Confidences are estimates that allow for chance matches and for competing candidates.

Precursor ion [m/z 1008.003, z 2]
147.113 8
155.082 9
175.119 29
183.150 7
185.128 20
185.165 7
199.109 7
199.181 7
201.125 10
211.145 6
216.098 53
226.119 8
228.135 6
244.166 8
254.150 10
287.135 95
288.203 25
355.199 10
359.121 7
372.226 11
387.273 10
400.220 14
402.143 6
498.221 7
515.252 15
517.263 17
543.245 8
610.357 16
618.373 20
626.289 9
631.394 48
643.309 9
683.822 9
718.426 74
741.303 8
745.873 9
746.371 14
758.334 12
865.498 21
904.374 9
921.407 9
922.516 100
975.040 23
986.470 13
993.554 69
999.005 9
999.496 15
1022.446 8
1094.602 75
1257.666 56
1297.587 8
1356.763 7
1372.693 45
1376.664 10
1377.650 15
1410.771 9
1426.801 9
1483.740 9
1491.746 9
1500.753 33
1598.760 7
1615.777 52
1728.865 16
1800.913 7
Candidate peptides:
* TNALDQDYTAGFSPFVLR	very high
PTMs: none; Formula: C91H135N23O29; Monoisotopic mass: 2013.9796 Da; Protein match: RNA-binding protein NOB1 (Dmel\CG2972, Q9W2Y4); Order not fixed by the main ion series: T1-N2, P14-F15
Peaks accounted for: 175.119: y1 | 185.128: int(AL) | 216.098: b2 | 287.135: b3 | 288.203: y2 | 359.121: int(DQD) | 372.226: a4 | 387.273: y3 | 400.220: b4 | 498.221: b5-NH3 | 515.252: b5 | 631.394: y5 | 643.309: b6 | 718.426: y6 | 741.303: b7-NH3 | 758.334: b7 | 865.498: y7 | 904.374: b8-NH3 | 922.516: y8 | 993.554: y9 | 999.496: prec-NH3^2 | 1022.446: b9 | 1094.602: y10 | 1257.666: y11 | 1372.693: y12 | 1500.753: y13 | 1598.760: y14-NH3 | 1615.777: y14 | 1728.865: y15

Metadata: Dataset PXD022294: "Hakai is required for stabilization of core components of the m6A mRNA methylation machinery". Derived from Drosophila melanogaster. Sample details: strain: S2R+; material: cells; silac mix: Hakai knockdown (heavy) vs lacZ control knockdown (light), forward. Protease: trypsin. Peptides were fragmented with HCD and the spectra were recorded on Q Exactive Plus.